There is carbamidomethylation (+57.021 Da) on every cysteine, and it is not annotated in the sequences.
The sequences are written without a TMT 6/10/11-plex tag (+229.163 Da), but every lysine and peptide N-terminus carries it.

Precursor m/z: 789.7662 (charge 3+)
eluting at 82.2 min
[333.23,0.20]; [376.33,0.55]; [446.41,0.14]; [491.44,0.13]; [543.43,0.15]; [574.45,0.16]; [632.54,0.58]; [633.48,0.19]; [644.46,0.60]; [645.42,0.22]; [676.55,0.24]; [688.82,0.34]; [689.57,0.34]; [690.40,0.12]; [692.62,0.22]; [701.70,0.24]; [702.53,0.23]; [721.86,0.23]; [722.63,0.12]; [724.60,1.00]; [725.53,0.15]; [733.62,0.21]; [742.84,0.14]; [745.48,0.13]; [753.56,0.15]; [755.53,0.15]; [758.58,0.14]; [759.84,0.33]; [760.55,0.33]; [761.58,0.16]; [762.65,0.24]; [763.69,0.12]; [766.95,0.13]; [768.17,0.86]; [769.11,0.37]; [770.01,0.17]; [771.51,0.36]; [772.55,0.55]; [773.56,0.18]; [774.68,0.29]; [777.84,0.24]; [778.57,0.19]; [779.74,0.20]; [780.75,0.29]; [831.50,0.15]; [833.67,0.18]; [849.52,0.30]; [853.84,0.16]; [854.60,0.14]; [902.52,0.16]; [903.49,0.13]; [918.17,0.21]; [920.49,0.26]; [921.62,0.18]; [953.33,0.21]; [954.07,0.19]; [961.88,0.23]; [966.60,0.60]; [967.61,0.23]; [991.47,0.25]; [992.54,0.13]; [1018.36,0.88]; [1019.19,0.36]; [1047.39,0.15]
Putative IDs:
* DVVTPPQPEAIAAFQQLGTR, 99%
Precursor error: -1.2 ppm | Explained intensity: 42% | Organism: Synechococcus elongatus | Observed mass: 2366.277 Da
Fragment assignments:
333.23 y3
446.41 y4
543.43 b3
574.45 y5
632.54 b10²⁺
644.46 b4
645.42 b4 13C
688.82 b11²⁺
701.70 y13²⁺
724.60 b12²⁺
759.84 b13²⁺
831.50 y7-H2O
833.67 b14²⁺
849.52 y7
902.52 y8-H2O
920.49 y8
921.62 y8 13C
966.60 b7
967.61 b7 13C
991.47 y9
992.54 y9 13C
1018.36 b17²⁺

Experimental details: Biological source: Synechococcus elongatus PCC 7942 = FACHB-805. Sample details: strain: PCC 7942; time: dawn; extract: soluble supernatant fraction. Digestion: trypsin. Recorded with CID fragmentation (instrument: Orbitrap Fusion Lumos). Fragment m/z values are accurate only to about 0.5.